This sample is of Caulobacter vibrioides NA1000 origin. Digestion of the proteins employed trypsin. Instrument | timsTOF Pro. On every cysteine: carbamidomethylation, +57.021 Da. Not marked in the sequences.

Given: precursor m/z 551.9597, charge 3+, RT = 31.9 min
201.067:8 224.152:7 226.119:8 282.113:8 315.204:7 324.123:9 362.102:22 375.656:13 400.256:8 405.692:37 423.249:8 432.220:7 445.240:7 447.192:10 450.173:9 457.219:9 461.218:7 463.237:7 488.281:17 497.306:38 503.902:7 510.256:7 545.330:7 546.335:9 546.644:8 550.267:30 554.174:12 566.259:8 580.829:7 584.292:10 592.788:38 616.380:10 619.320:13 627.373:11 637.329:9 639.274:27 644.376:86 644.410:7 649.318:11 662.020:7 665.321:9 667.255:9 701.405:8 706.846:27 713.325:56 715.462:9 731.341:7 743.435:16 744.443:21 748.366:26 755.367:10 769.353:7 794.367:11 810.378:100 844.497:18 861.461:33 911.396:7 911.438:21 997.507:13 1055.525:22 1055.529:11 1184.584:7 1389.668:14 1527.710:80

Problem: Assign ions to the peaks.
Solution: {"550.267": "y5", "713.325": "y6 +Y", "810.378": "y7 +P", "405.692": "y7^2", "911.438": "y8 +T", "400.256": "b4", "497.306": "b5 +P", "644.376": "b6 +F", "743.435": "b7 +V", "844.497": "b8 +T", "315.204": "y3-H2O", "616.380": "a6", "445.240": "internal-TPFV"}

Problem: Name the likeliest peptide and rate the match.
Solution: KVATPFVTPYGCSVK
Reliability: firm

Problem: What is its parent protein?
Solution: Thiol-disulfide isomerase and thioredoxin (CCNA_00220, A0A0H3C425), residues 183 to 197.

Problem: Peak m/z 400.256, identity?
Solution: The signal at m/z 400.256 corresponds to b4, namely the first 4 residues (KVAT), charge 1+.

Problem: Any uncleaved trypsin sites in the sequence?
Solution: The chain stayed uncut after K1, which makes 1.

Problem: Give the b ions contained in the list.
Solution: b4, b5, b6, b7 and b8.